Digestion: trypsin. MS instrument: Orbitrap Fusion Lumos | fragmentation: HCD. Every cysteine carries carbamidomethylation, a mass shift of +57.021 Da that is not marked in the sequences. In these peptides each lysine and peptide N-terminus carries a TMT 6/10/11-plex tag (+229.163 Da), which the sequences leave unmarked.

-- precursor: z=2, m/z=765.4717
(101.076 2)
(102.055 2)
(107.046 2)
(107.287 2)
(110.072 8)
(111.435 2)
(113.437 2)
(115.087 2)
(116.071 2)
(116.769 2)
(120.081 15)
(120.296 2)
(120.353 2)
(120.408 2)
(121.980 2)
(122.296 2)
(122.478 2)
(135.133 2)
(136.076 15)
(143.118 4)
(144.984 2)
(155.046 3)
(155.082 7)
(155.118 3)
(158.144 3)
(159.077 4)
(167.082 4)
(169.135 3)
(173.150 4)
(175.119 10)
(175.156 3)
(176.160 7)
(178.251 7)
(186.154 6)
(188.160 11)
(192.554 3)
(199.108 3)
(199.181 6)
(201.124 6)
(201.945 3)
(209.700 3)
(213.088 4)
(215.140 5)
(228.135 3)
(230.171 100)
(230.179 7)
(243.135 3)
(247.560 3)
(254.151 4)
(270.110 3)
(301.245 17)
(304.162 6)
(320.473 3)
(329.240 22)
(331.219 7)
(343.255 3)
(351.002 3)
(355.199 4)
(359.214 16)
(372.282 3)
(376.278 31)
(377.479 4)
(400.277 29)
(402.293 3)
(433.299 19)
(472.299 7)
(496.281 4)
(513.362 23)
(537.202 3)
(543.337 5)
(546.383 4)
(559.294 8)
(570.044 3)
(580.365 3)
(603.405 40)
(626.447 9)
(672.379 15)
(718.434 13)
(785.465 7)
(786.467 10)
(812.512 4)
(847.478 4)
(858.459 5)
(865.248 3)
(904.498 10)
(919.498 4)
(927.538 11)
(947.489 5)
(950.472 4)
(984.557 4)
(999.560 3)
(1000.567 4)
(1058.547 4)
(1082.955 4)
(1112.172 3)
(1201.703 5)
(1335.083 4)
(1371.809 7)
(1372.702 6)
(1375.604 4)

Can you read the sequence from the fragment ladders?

From precursor m/z 765.4717 and charge 2+, the neutral mass comes to 1528.929 Da.

The y-ion series, read from the C-terminus, with a start of 19.018 (water plus a proton):
y1 376.278: +357.260 = K(+229.16)
y2 433.299: +57.021 = G
y3 546.383: +113.084 = L/I
y4 603.405: +57.022 = G
y5 718.434: +115.029 = a gap consistent with D
y6 847.478: +129.044 = E
y7 904.498: +57.020 = G
y 1201.703: +297.205 = an unassigned stretch
Step from the final y ion to the whole peptide (MH+): 328.23 = V with the terminal +229.16

With a proton (1.007) as the starting point, the b ladder from the N-terminus reads:
b1 329.240: +328.233 = V with the terminal +229.16
b2 400.277: +71.037 = A
b3 513.362: +113.085 = L/I
b4 626.447: +113.085 = L/I
b 812.512: +186.065 = possibly W, or A + D, or E + G
b 927.538: +115.026 = a gap consistent with D
b 984.557: +57.019 = G
Difference between MH+ less water and the last b ion: 527.37 = an unassigned stretch

Reading, N- to C-terminus: VALLGE<gap 115.026>GLGK (unresolved stretches are given as masses). Mass does not tell L from I, so L stands for either.

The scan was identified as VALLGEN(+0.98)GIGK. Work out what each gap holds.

115.026 Da is N(+0.98), whose residues add up to 115.027.
Total: 1528.923 Da calculated, 1528.929 Da from the precursor.

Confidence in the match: 99%
Ion assignments:
102.055	immonium E
228.135	internal-GIG
230.171	intact tag
301.245	a1
329.240	b1
372.282	a2
376.278	y1
400.277	b2
433.299	y2
513.362	b3
546.383	y3
603.405	y4
626.447	b4
718.434	y5
812.512	b6
847.478	y6
904.498	y7
927.538	b7
984.557	b8
1201.703	y10